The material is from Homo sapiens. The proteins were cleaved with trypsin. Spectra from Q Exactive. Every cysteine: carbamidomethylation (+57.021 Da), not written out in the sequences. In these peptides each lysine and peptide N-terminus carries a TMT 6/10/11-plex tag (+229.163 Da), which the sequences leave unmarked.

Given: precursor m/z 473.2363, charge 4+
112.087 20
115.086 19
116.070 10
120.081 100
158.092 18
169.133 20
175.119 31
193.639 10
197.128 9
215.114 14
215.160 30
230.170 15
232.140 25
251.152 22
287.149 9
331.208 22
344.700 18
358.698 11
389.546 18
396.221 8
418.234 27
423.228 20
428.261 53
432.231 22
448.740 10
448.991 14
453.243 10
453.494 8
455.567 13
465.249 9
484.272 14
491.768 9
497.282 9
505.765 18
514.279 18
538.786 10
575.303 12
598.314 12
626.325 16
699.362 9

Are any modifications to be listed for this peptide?
Yes, it has phosphorylation on S9.

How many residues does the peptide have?
The peptide has 13 residues.

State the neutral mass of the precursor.
The value is 1888.916 Da, the product of (m/z − 1.00728) and 4.

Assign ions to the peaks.
imm R-NH3 112.087, imm F 120.081, y1-NH3 158.092, internal-PV-CO 169.133, y1 175.119, b1^2+ 193.639, internal-PV 197.128, y2-NH3 215.114, tag ion 230.170, y2 232.140, b2^2+ 251.152, y3 331.208, b4^2+ 358.698, b7^3+ 389.546, b5-H2O^2+ 423.228, y4 428.261, b5^2+ 432.231, precursor-H3PO4^4+ 448.740, precursor-H3PO4^4+ 13C 448.991, y8-H3PO4^2+ 465.249, b2-NH3 484.272, y5-H3PO4 497.282, b6^2+ 505.765, y9-H3PO4^2+ 538.786, b7-NH3^2+ 575.303, b3-NH3 598.314, y6-H3PO4 626.325, b4-NH3 699.362

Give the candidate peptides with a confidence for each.
  RDNTFFRES[Phospho]PVGR - firm